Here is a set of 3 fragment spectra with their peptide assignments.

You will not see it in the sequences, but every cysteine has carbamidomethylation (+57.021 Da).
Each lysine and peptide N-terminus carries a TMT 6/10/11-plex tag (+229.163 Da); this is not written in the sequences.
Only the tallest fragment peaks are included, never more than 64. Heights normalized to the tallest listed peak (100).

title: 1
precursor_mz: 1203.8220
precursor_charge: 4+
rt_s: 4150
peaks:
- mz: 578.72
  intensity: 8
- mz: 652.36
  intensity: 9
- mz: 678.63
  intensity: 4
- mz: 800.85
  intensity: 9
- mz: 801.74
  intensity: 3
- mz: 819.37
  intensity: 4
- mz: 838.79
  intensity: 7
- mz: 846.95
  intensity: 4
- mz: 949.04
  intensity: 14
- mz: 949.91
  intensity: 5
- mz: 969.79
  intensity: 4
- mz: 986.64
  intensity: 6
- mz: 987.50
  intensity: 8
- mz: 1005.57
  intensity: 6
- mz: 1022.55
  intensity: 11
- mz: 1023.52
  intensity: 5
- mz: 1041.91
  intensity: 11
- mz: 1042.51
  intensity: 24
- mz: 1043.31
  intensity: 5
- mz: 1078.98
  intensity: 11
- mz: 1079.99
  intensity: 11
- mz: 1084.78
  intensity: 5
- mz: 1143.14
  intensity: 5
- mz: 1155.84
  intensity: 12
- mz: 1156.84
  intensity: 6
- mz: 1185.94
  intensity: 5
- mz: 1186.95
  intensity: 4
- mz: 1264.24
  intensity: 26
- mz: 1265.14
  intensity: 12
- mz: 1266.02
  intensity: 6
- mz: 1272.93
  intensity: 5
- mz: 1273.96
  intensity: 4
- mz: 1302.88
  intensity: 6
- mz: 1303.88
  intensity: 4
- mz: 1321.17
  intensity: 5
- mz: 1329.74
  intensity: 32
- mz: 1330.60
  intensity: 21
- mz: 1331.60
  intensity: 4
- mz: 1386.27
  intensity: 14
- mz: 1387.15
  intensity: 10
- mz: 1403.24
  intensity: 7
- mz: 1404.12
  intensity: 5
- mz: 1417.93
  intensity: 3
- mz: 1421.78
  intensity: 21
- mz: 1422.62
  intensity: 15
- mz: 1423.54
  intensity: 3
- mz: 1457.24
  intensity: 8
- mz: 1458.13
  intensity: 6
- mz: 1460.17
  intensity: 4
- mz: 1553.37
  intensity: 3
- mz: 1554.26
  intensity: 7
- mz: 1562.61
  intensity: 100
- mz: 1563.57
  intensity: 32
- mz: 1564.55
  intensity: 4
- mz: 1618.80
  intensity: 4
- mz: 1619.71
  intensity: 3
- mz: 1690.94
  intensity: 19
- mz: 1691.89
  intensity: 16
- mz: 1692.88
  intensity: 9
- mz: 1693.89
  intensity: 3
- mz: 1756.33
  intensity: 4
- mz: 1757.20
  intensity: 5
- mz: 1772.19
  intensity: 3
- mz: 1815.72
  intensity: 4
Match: VYDACMDAFDCLPLAALMNQQFLCVHGGLSPEINTLDDIR (90%)
Matched intensity: 9%
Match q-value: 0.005
Order not shown by the fragments: V1-L12, P13-R40
Fragment matches:
m/z 1041.91: y28+++
m/z 1690.94: b12+
m/z 1078.98: y19++ or b17++
m/z 1691.89: b12+ iso1

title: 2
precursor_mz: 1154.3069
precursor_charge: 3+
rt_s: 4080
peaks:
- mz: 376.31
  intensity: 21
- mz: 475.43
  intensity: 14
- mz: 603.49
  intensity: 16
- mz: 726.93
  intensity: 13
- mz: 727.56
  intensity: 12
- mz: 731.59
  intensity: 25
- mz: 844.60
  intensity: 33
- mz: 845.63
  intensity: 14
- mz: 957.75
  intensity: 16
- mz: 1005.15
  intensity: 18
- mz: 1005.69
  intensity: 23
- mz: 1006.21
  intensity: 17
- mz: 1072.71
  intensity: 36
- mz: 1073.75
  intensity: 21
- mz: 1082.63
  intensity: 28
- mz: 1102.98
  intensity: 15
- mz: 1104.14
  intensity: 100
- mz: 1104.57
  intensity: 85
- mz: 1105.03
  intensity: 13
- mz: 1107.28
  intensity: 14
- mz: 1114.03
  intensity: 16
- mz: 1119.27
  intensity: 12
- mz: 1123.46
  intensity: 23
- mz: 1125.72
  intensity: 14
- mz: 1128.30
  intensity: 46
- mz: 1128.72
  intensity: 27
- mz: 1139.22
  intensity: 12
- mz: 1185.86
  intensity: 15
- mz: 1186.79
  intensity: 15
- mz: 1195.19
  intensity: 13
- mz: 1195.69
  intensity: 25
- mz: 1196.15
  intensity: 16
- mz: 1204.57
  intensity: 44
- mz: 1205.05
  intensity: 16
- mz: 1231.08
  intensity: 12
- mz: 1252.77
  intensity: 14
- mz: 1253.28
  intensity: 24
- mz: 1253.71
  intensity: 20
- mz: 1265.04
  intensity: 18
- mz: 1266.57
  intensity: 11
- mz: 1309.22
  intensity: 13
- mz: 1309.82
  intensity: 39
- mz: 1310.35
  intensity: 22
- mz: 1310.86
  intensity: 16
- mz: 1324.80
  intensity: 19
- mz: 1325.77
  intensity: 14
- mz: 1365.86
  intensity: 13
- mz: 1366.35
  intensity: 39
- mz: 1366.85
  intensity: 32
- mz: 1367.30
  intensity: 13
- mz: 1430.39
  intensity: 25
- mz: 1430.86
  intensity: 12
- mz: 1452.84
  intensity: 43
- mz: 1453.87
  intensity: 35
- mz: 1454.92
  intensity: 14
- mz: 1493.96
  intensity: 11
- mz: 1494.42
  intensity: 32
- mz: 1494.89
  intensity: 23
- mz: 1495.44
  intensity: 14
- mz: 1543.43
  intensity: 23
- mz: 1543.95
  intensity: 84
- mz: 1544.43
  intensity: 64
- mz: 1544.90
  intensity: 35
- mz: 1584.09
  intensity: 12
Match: AHVTLGCAADVQPVQTGLDLLDILQQVK (90%)
Matched intensity: 29%
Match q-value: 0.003
Order not shown by the fragments: A1-V11, P13-T16, G17-L20
Fragment matches:
m/z 376.31: y1+
m/z 475.43: y2+
m/z 603.49: y3+
m/z 731.59: y4+
m/z 844.60: y5+
m/z 957.75: y6+
m/z 1072.71: y7+
m/z 1185.86: y8+
m/z 1584.09: y12+
m/z 1005.15: y16++
m/z 1324.80: b11+
m/z 1452.84: b12+
m/z 726.93: b12++
m/z 1195.19: b21++
m/z 1252.77: b22++
m/z 1309.22: b23++
m/z 1365.86: b24++
m/z 1493.96: b26++
m/z 1543.43: b27++
m/z 845.63: y5+ iso1
m/z 1073.75: y7+ iso1
m/z 1325.77: b11+ iso1
m/z 1453.87: b12+ iso1

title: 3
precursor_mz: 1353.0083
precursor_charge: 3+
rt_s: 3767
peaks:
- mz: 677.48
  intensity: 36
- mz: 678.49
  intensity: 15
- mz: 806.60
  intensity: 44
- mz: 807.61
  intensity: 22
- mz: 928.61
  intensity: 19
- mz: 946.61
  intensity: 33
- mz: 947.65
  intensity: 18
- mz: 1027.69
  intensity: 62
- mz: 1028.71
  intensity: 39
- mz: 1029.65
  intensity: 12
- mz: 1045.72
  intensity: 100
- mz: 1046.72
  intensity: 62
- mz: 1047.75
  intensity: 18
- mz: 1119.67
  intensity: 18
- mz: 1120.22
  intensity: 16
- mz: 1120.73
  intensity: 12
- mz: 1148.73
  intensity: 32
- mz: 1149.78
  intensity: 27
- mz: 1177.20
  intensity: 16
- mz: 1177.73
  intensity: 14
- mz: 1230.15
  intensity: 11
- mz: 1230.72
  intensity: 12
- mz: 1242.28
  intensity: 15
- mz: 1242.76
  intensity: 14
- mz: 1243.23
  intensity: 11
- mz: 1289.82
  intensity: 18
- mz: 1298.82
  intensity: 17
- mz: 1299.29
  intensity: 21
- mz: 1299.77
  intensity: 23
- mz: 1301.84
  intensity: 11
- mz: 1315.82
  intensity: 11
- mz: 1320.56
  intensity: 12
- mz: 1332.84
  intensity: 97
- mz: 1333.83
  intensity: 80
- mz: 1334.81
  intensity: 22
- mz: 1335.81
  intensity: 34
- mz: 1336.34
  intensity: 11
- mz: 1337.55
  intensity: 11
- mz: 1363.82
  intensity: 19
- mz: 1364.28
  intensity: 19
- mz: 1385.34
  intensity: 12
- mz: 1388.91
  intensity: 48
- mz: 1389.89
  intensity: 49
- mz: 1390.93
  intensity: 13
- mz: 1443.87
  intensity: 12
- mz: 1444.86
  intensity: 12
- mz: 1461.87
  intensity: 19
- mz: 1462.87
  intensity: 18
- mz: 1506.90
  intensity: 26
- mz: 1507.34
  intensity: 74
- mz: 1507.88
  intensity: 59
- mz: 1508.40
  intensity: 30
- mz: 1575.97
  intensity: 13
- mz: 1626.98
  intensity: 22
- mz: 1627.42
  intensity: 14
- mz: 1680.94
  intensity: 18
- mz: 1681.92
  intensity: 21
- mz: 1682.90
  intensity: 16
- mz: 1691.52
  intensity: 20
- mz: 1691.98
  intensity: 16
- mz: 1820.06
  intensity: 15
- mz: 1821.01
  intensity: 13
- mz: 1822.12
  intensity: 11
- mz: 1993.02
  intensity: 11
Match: IGYNPATVPFVPISGWHGDNMLEPSPNMPWFK (90%)
Matched intensity: 61%
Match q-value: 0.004
Order not shown by the fragments: I1-N4, P5-T7, P9-F10, P12-I13, S14-D19, N20-M21, P24-S25, P26-M28, P29-K32
Fragment matches:
m/z 806.60: y4+
m/z 1148.73: y7+
m/z 1332.84: y9+
m/z 1461.87: y10+
m/z 1820.06: y13+
m/z 1230.15: y19++
m/z 1506.90: y24++
m/z 677.48: b4+
m/z 946.61: b7+
m/z 1045.72: b8+
m/z 1289.82: b10+
m/z 1388.91: b11+
m/z 1119.67: b19++
m/z 1242.28: b21++
m/z 1298.82: b22++
m/z 1315.82: y9-NH3+
m/z 1443.87: y10-H2O+
m/z 1177.73: y18-H2O++
m/z 1681.92: y28-H2O++
m/z 928.61: b7-H2O+
m/z 1027.69: b8-H2O+
m/z 678.49: b4+ iso1
m/z 807.61: y4+ iso1
m/z 947.65: b7+ iso1
m/z 1028.71: b8-H2O+ iso1
m/z 1046.72: b8+ iso1
m/z 1149.78: y7+ iso1
m/z 1333.83: y9+ iso1
m/z 1389.89: b11+ iso1
m/z 1462.87: y10+ iso1
m/z 1821.01: y13+ iso1

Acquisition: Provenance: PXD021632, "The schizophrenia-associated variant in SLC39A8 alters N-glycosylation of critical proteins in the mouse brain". Organism: Mus musculus. Digestion of the proteins employed trypsin. The peptide ions were fragmented by CID; the mass spectrometer was Orbitrap Fusion Lumos. Fragment tolerance: 0.5 m/z.